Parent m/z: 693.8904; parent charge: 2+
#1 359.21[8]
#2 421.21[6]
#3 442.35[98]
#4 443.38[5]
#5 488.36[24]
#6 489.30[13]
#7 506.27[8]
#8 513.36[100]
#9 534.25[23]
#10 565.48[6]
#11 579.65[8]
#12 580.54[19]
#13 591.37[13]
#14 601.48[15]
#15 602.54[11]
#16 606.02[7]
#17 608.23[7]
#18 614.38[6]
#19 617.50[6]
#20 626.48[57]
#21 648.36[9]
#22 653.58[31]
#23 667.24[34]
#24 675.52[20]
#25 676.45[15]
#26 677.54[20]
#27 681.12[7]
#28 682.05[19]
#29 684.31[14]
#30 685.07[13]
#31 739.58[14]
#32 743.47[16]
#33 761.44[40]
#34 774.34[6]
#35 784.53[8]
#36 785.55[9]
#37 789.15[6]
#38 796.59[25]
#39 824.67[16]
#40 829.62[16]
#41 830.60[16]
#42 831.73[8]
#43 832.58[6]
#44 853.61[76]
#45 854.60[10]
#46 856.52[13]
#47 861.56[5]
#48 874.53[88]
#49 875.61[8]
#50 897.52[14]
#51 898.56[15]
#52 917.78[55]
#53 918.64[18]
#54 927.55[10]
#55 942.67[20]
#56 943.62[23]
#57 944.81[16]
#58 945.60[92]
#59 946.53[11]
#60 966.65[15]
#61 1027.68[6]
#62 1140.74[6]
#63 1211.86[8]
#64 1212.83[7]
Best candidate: GAEYLGGLIAPGLR
Reliability: almost certain, 99%
Formula: C63H103N17O18
Theoretical neutral mass: 1385.7667 Da
Intensity explained: 56%
Backbone bonds with an ion: 8 of 13
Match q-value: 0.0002
Residues whose order the peaks leave open: G1-E3, P11-R14
Labelled peaks: 421.21 (b4), 442.35 (y4), 443.38 (y4 iso1), 506.27 (a5), 513.36 (y5), 534.25 (b5), 565.48 (y11++), 591.37 (b6), 626.48 (y6), 648.36 (b7), 739.58 (y7), 743.47 (b8-H2O), 761.44 (b8), 796.59 (y8), 853.61 (y9), 854.60 (y9 iso1), 856.52 (b9-H2O), 874.53 (b9), 875.61 (b9 iso1), 927.55 (b10-H2O), 945.60 (b10), 946.53 (b10 iso1), 966.65 (y10)

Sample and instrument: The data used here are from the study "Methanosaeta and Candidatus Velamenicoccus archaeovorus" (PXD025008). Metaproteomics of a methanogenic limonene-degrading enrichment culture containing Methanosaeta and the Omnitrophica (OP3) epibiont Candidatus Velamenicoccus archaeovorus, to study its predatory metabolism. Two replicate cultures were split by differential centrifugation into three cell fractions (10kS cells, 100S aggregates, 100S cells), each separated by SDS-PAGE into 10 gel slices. Conditions of this sample: run type: fraction series; organism: Methanosaeta and Candidatus Velamenicoccus archaeovorus (enrichment culture); material: cells; medium: methanogenic medium with limonene as carbon source; extract: 10 000 S pellet (10kS cells); fraction: gel slice 01. Digestion protease: trypsin. Fragmentation: CID; instrument: LTQ Orbitrap Velos. The fragment scans are low resolution (about ±0.5 m/z).